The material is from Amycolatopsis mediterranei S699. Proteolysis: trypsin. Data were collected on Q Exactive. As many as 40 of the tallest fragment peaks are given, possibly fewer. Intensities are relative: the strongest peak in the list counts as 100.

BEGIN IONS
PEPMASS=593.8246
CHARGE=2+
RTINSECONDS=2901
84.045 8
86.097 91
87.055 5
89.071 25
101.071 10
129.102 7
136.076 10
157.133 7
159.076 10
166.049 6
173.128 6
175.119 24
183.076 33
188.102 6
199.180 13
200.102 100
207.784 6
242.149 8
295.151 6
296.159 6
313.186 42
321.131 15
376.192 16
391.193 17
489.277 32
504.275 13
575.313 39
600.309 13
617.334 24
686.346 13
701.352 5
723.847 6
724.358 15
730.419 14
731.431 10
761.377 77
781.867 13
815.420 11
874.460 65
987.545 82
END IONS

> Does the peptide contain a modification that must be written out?
Yes; carbamidomethylation on E5.

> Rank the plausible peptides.
#1 AQLIE(cam)ALSER 90%

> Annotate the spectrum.
84.045 immonium E-H2O; 86.097 immonium L/I; 101.071 immonium Q; 175.119 y1+; 183.076 b2-NH3+; 200.102 b2+; 242.149 int. QL; 296.159 b3-NH3+; 313.186 b3+; 391.193 y3+; 504.275 y4+; 575.313 y5+; 761.377 y6+; 874.460 y7+; 987.545 y8+

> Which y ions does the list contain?
y1, y3, y4, y5, y6, y7 and y8.

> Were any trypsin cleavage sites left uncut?
No, none.

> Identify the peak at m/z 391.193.
The identity of the m/z 391.193 peak is y3+: the last 3 residues (SER), charge 1+.